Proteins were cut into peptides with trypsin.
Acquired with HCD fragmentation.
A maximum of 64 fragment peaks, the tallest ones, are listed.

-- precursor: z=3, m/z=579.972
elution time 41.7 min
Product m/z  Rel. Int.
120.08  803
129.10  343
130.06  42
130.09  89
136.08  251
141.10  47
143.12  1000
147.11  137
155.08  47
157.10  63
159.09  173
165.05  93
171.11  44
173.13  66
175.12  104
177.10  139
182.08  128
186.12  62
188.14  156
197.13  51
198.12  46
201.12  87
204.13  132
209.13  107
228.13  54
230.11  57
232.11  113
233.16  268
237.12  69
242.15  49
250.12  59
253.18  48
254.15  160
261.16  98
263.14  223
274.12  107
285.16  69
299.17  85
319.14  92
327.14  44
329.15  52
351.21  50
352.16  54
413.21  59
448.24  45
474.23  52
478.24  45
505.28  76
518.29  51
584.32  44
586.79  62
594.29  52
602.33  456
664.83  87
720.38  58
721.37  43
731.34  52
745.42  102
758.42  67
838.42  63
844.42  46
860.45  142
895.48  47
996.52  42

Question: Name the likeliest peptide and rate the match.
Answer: [Carbamidomethyl]-LQASWVTHGVPPGFGK - probable

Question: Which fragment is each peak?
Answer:
147.11 y1
204.13 y2
351.21 y3
505.28 y5
602.33 y6
758.42 y8
895.48 y9
448.24 y9++
996.52 y10
720.38 y14++
171.11 b1
299.17 b2
129.10 y1-H2O
130.09 y1-NH3
186.12 y2-H2O
143.12 a1
155.08 int. PG
157.10 int. GV
173.13 int. VT-CO
197.13 int. VP
201.12 int. VT
254.15 int. GVP
274.12 int. SW
474.23 int. SWVT
120.08 Imm-F
159.09 Imm-W

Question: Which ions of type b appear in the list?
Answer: b1 and b2.

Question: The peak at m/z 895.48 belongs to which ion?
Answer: m/z 895.48 represents y9, namely the last 9 residues (HGVPPGFGK), charge 1+.